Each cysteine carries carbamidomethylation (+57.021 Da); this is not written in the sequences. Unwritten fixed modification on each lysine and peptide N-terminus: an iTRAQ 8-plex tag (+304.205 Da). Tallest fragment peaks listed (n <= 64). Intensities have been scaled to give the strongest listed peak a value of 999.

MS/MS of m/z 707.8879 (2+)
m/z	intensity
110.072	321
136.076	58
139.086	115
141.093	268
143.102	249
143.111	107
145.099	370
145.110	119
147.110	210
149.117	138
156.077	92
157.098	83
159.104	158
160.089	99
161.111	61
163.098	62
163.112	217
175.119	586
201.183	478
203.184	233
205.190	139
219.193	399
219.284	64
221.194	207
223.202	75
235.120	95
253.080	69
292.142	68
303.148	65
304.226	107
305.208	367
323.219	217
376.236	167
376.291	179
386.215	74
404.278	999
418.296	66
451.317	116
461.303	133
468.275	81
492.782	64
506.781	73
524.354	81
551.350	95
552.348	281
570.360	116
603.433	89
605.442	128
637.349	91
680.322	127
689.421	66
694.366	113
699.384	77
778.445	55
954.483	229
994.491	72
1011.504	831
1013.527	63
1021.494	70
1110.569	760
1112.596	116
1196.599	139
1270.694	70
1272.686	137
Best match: VGPYGPHVER - secure
Formula: C57[13C]7H99N18[15N]O17
Monoisotopic mass: 1413.7672 Da
Mass error: -4.2 ppm
Matched intensity: 33%
Backbone bonds with an ion: 6 of 9
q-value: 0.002
From protein: Putative nose resistant to fluoxetine protein 6-like (C7M84_001384, A0A3R7MDS0)
Protein positions: 151-160
Organism: Penaeus vannamei
Observed mass: 1413.761 Da
Termini: one end was not made by the enzyme
Order taken from the database: P3-Y4, P6-H7, V8-E9
Fragment assignments: imm H 110.07, imm Y 136.08, y1 175.12, internal-GPH 292.14, a1 376.29, b1 404.28, b2 461.30, b7++ 506.78, y5 637.35, y6 694.37, parent-NH3++ 699.38, b5 778.45, y8 954.48, y9 1011.50

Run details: The sample was sourced from Penaeus vannamei. Sample conditions: material: hepatopancreas; treatment: white spot syndrome virus infection; time: 12 h post infection. Proteins were cut into peptides with trypsin. The instrument in this experiment was Q Exactive HF.